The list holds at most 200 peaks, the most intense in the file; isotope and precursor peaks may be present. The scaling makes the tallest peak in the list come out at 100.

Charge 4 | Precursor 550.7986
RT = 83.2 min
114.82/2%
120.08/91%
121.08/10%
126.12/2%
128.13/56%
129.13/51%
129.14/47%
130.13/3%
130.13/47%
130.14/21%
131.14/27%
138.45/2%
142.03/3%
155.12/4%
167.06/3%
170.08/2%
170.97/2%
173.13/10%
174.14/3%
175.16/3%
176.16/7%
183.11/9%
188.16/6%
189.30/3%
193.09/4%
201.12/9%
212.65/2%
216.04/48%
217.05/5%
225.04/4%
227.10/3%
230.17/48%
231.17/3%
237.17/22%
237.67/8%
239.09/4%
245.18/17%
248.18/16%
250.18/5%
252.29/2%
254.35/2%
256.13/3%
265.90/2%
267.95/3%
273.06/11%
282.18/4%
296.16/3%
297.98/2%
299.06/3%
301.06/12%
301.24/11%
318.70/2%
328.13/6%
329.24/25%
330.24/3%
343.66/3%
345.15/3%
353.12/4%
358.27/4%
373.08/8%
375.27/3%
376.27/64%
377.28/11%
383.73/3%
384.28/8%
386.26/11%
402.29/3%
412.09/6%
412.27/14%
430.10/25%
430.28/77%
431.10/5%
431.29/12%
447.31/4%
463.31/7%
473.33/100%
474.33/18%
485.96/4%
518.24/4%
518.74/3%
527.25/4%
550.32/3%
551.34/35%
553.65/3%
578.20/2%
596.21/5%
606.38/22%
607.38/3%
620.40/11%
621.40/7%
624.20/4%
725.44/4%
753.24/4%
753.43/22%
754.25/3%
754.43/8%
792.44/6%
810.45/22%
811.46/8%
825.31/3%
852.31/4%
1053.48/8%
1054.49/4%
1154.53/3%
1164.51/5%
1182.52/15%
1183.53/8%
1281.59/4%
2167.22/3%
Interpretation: (tmt)-VTPPEGY(ph)EVVTVFPK(tmt)
Chance of being right: 99%
Modifications: a TMT 6/10/11-plex tag on the N-terminus, phosphorylation on Y7 and a TMT 6/10/11-plex tag on K15
Matched intensity: 82%
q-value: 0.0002
Protein match: PDZ and LIM domain protein 1 (PDLIM1, O00151)
Location: 315-329
Species: Homo sapiens
Observed mass: 2199.165 Da
Residues whose order the peaks leave open: P3-E5, V10-V12
What each peak is:
120.08 imm F
121.08 imm F iso1
126.12 tag reporter
128.13 tag reporter
129.13 tag reporter
129.14 tag reporter
130.13 tag reporter
130.13 tag reporter
130.14 tag reporter
131.14 tag reporter
173.13 int VT-CO
183.11 int VT-H2O
201.12 int VT
216.04 imm Y(ph)
217.05 imm Y(ph) iso1
227.10 int PE
230.17 cleaved tag
231.17 cleaved tag iso1
237.17 y2^2
237.67 y2^2 iso1
273.06 int GY(ph)-CO
296.16 int TPP
301.06 int GY(ph)
301.24 a1
329.24 b1
330.24 b1 iso1
358.27 y1-H2O
373.08 int Y(ph)E
376.27 y1
377.28 y1 iso1
402.29 a2
412.09 int EGY(ph)-H2O
412.27 b2-H2O
430.10 int EGY(ph)
430.28 b2
431.10 int EGY(ph) iso1
431.29 b2 iso1
473.33 y2
474.33 y2 iso1
606.38 b4-H2O
607.38 b4-H2O iso1
620.40 y3
621.40 y3 iso1
624.20 int PPEGY(ph)
725.44 a5
753.24 int PPEGY(ph)E
753.43 b5
754.25 int PPEGY(ph)E iso1
754.43 b5 iso1
792.44 b6-H2O
810.45 b6
811.46 b6 iso1
1053.48 b7
1154.53 a8
1164.51 b8-H2O
1182.52 b8
1183.53 b8 iso1
1281.59 b9

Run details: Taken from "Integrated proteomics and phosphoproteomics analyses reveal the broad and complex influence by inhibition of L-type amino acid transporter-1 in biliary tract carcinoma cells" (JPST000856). This one is from Homo sapiens. Sample conditions: strain: KKU-213; material: biliary tract cancer cells; extract: IMAC phosphopeptide enrichment. The protease used was trypsin. Instrument used: Q Exactive.